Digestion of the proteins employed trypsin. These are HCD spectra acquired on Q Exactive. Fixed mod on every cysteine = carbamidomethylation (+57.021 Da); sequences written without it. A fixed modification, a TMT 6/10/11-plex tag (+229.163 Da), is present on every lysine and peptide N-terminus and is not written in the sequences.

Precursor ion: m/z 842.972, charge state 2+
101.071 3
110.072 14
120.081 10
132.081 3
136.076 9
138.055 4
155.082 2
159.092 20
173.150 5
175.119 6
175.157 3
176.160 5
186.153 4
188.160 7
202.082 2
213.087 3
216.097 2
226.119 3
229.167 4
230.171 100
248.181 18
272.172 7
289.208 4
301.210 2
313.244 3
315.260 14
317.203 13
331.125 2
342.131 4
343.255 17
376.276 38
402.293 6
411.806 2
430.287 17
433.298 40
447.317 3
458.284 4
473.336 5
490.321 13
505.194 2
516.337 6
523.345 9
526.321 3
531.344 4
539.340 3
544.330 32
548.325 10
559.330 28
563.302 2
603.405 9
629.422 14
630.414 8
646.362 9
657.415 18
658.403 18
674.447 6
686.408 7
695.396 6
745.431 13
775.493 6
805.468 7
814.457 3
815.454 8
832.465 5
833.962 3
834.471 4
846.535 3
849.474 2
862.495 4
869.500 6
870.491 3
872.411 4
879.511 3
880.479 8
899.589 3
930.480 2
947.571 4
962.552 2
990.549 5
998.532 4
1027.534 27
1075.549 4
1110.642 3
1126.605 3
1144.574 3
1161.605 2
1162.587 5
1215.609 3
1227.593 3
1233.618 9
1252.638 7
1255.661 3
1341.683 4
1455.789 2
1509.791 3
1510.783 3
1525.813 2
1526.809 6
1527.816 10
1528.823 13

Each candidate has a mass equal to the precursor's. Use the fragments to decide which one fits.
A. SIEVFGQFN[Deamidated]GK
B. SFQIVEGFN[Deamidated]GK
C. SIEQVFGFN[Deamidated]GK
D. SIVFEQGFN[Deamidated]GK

Option: A; peptide: SIEVFGQFN[Deamidated]GK.

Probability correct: 99%
Matched peaks: intact tag (230.17); y(2) (433.30); y(1) (376.28); b(3) (559.33); y(7) (1027.53); b(4) (658.40); b(2) (430.29); b(1) (317.20); y(3) (548.33); imm F (120.08); y(6) (880.48); b(5) (805.47); b(9) (1252.64); a(2) (402.29); y(4) (695.40); b(7) (990.55); p-18^2+i (834.47); a(3) (531.34); b(6) (862.50); a(1) (289.21); y(9) (1255.66); y(8) (1126.61); imm Q (101.07); p-18^2 (833.96); a(7) (962.55)
Apparently also in the isolation window: ISNIPDEYFK, 2+, precursor 842.47. Ions: y(2) (523.35); b(3) (544.33); b(4) (657.42); y(3) (686.41); y(4) (815.45); b(6) (869.50); y(5) (930.48); b(7) (998.53); b(8) (1161.61)